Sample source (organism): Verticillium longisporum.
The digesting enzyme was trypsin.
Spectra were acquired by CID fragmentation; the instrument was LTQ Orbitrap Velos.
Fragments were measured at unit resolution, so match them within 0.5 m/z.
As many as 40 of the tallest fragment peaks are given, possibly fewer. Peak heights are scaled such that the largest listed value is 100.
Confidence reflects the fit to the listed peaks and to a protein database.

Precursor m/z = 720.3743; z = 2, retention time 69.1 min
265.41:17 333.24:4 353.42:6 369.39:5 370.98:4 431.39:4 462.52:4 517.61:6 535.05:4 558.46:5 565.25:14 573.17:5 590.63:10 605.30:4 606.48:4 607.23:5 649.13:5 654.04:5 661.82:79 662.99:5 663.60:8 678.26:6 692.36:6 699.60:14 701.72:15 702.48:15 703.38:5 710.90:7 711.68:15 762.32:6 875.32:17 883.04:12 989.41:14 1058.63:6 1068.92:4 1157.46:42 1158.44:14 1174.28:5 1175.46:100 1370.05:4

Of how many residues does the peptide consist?
It has 13 residues.

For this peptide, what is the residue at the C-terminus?
That is valine (V).

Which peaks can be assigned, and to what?
370.98 is b(4), 565.25 is y(5), 649.13 is b(6), 678.26 is y(6), 762.32 is b(7), 875.32 is b(8), 989.41 is b(9), 1157.46 is b(11)-H2O, 1158.44 is b(11)-H2O iso1, 1175.46 is b(11)

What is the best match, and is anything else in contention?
{"EAGIDYLLNSVFV": 0.99}

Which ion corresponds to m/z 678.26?
That peak, m/z 678.26, is y(6): the last 6 residues (LNSVFV), charge 1+.

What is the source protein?
Carboxylesterase type B domain-containing protein (BN1723_007262, A0A0G4NK44), residues 988 to 1000 (shared; other genes: 4).

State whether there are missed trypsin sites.
No site was missed.

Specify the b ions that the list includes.
b4, b6, b7, b8, b9 and b11.